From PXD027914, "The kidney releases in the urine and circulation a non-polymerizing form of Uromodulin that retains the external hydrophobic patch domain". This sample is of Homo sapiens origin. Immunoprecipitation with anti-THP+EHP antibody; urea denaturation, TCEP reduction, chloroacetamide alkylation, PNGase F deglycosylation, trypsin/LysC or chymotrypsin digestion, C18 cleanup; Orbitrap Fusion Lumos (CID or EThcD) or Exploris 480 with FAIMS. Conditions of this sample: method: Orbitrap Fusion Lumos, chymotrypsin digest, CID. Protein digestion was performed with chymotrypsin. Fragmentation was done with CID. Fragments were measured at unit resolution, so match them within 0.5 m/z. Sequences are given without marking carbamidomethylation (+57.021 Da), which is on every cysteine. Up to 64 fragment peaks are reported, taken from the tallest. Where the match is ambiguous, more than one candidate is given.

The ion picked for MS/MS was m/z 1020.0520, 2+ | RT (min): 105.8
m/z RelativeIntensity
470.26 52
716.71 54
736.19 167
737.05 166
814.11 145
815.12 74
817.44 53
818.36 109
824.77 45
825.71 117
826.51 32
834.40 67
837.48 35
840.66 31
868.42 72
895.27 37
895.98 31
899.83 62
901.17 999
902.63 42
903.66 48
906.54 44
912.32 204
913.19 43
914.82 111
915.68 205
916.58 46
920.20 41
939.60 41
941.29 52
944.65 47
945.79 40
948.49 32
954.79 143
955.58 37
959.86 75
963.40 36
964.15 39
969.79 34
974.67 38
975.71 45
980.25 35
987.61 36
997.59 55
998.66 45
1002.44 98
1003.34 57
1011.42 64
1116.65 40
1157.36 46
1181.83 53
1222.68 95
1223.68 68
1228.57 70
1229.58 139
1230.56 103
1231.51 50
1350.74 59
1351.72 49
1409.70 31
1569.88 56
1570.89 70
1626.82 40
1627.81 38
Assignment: TDCAIKKGLEQLLVGGSHL (99%)
Mods: only the fixed ones; Chemical formula: C88H151N25O28S; Calculated mass: 2038.0881 Da; Cleavages seen: 9 of 18; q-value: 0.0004; Source protein: Collagen alpha-1(VI) chain (COL6A1, P12109)
What each peak is: y17++ (912.32); b13++ (736.19); b15++ (814.11); b18++ (954.79); y12+ (1222.68); y12+ M+1 (1223.68); y13+ (1350.74); b14+ (1569.88); b7+ (817.44); y5+ (470.26); y13+ M+1 (1351.72); y9-NH3+ (906.54); b10+ (1116.65); b15+ (1626.82); b15+ M+1 (1627.81); b9+ (987.61)